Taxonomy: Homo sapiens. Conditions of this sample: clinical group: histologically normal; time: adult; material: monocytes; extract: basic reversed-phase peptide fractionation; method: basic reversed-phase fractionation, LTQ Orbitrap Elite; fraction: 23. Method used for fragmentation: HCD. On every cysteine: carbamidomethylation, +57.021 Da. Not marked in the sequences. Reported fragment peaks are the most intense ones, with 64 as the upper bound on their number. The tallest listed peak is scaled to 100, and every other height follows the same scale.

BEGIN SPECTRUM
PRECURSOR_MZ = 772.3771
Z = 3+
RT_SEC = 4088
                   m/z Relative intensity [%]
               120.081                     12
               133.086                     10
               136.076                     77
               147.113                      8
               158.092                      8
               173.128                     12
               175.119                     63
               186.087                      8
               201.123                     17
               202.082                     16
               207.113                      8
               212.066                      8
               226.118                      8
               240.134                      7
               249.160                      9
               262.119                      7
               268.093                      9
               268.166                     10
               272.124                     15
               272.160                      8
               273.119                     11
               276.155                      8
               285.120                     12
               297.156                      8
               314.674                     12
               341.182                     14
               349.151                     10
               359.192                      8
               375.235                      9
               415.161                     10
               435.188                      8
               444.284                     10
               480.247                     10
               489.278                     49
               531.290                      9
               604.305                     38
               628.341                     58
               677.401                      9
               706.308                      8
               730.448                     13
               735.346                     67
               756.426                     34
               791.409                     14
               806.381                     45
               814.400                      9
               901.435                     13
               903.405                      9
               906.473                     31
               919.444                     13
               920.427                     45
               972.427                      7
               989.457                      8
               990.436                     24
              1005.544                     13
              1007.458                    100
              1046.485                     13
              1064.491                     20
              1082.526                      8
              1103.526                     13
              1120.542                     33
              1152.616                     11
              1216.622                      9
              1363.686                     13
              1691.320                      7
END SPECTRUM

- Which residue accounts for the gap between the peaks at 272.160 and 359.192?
  The interval measures 87.032 and matches serine (S), residue mass 87.032.

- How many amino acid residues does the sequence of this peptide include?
  22 residues.

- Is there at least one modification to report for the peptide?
  The answer is no.

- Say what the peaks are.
  175.119 [y1+ +R] | 375.235 [y3+ +TV] | 489.278 [y4+ +N] | 604.305 [y5+ +D] | 735.346 [y6+ +M] | 806.381 [y7+ +A] | 920.427 [y8+ +N] | 1007.458 [y9+ +S] | 1120.542 [y10+ +L] | 272.160 [b3+ +TGL] | 359.192 [b4+ +S] | 919.444 [b10+] | 158.092 [y1-NH3+] | 903.405 [y8-NH3+] | 990.436 [y9-NH3+] | 341.182 [b4-H2O+] | 814.400 [b9-H2O+] | 1064.491 [b11-H2O+] | 173.128 [int LS-CO] | 186.087 [int NA] | 201.123 [int LS] | 202.082 [int SN] | 273.119 [int SNA] | 136.076 [imm(Y)]

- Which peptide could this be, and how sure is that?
  TGLSLSSEGSYLLSNAMDNTVR
Posterior probability: 0.99